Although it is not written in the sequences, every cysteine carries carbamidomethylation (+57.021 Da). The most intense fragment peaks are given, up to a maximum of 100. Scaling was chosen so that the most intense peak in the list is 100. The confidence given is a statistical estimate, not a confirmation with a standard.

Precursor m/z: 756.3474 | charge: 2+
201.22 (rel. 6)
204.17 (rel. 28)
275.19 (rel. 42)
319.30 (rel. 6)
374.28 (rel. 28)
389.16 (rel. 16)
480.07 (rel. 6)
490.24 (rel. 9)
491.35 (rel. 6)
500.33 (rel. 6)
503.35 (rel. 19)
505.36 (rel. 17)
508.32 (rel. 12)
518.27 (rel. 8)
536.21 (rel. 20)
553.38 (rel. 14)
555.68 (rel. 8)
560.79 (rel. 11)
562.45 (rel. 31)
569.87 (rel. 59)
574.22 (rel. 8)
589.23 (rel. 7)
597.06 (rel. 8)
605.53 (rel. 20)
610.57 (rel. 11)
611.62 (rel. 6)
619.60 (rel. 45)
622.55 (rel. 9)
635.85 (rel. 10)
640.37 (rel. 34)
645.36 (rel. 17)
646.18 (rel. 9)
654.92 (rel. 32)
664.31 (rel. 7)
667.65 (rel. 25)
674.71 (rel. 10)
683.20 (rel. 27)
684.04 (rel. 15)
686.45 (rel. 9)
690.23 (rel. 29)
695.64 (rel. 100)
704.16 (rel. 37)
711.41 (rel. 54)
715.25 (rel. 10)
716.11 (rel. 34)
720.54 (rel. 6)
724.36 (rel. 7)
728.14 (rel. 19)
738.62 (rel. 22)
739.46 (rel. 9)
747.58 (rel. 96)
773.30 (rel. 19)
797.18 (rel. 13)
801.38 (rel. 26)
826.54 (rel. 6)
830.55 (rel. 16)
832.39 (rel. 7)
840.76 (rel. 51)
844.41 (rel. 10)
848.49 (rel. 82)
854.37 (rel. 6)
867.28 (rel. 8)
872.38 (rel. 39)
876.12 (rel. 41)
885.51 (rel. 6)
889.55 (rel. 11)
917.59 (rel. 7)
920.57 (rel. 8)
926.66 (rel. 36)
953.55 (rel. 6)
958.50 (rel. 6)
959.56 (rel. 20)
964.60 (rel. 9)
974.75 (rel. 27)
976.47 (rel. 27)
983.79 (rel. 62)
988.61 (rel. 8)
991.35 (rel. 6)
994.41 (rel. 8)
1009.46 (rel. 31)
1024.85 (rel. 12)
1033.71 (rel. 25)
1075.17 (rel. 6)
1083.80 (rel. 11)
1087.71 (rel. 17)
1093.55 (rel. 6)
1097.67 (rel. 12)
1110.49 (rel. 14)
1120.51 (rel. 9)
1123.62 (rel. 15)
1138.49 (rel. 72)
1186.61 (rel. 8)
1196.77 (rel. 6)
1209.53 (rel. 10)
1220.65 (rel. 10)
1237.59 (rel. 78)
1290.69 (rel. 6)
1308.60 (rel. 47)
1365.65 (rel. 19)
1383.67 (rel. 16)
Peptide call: GSEDFQHAHEVAGK (prob. 0.99)
PTMs: none
Elemental formula: C64H94N20O23
Monoisotopic mass: 1510.6801 Da
Share of listed intensity explained: 50%
Bond coverage: 11 of 13
Order not shown by the fragments: S2-D4
Explained peaks:
ion	m/z
y2	204.17
y3	275.19
y4	374.28
b4	389.16
y5	503.35
b9 2+	505.36
a5	508.32
b5-H2O	518.27
b5	536.21
y10 2+	562.45
b10 2+	569.87
y6	640.37
b12 2+	654.92
b6	664.31
y7	711.41
y13 2+	728.14
precursor-H2O 2+	747.58
b7	801.38
a8	844.41
y8	848.49
b8-H2O	854.37
b8	872.38
y9-H2O	958.50
y9	976.47
b9-H2O	991.35
b9	1009.46
a10	1110.49
b10-H2O	1120.51
y10	1123.62
b10	1138.49
a11	1209.53
y11-H2O	1220.65
b11	1237.59
b12-H2O	1290.69
b12	1308.60
b13	1365.65

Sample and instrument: Experimental condition: run type: fraction series; organism: Candidatus Nanohaloarchaeum antarcticus with Halorubrum lacusprofundi (enrichment co-culture); material: cells (whole cell protein extract); extract: SDS-PAGE gel slice, in-gel trypsin digest; fraction: gel slice below 52 kDa. Digestion: trypsin. Instrument used: Orbitrap Fusion Lumos. The fragment scans are low resolution (about ±0.5 m/z).